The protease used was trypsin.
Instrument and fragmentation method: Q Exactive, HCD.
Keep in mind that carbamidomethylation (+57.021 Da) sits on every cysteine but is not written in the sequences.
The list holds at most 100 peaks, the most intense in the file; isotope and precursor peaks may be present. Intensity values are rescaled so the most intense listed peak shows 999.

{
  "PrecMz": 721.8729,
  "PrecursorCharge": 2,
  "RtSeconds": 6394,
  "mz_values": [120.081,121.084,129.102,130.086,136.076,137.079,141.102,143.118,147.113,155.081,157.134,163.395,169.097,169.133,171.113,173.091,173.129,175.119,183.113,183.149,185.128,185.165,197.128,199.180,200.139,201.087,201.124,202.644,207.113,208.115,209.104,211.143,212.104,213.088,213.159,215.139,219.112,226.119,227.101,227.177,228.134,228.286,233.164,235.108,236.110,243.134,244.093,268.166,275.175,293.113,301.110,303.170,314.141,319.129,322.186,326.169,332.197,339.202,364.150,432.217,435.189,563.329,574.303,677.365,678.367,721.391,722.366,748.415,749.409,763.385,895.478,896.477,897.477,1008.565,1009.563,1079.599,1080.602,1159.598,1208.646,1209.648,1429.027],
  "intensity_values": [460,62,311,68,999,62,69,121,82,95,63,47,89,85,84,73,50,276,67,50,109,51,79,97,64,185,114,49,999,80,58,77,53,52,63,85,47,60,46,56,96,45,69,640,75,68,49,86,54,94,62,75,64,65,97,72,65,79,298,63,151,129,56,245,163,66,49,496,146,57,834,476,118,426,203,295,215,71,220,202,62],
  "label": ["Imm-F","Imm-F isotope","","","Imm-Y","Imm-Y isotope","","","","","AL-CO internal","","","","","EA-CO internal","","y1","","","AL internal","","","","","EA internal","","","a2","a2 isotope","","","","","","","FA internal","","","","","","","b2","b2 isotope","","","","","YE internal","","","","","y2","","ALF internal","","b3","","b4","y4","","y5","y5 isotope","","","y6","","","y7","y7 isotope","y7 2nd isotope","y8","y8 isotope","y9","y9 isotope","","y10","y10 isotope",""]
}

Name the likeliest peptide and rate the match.
- AYEALFANQLFR (99%)